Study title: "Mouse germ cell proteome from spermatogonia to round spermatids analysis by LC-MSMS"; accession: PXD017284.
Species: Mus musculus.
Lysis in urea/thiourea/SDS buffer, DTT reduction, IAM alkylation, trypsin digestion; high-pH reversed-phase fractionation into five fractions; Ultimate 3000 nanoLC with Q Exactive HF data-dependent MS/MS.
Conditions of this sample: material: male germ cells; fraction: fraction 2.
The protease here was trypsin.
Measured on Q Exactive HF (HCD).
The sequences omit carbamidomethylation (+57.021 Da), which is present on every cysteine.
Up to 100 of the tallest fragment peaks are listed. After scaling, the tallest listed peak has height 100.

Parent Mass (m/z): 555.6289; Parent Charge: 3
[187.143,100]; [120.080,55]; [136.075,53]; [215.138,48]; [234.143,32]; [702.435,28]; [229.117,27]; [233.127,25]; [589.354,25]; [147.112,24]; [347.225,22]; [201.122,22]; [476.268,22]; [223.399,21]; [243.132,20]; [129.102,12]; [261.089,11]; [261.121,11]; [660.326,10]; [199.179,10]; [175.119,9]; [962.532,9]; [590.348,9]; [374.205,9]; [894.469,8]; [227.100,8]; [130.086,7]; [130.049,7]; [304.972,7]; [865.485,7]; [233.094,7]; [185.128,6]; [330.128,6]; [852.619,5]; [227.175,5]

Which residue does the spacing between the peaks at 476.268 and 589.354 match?
gap=113.086; residue=leucine or isoleucine (L/I); residue mass=113.084

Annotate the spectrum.
129.102 [y(1)-H2O]; 130.086 [y(1)-NH3]; 136.075 [immonium Y]; 147.112 [y(1)]; 187.143 [a(2)]; 199.179 [int. LL-CO]; 201.122 [int. LS]; 215.138 [b(2)]; 227.100 [int. EP]; 227.175 [int. LL]; 229.117 [int. VE]; 233.094 [int. EM-CO]; 233.127 [int. PY-CO]; 234.143 [y(2)]; 243.132 [int. LE]; 261.089 [int. EM]; 261.121 [int. PY]; 347.225 [y(3)]; 374.205 [int. PYL]; 476.268 [y(4)]; 589.354 [y(5)]; 702.435 [y(6)]

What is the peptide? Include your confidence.
TLVEMEPYLLELSK
ID confidence: confident, 99%
Also possible: none in contention

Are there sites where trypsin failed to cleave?
Missed cleavages: none.

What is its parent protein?
Diphthine--ammonia ligase (Dph6, Q9CQ28), residues 179 to 192.

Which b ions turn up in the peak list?
b2.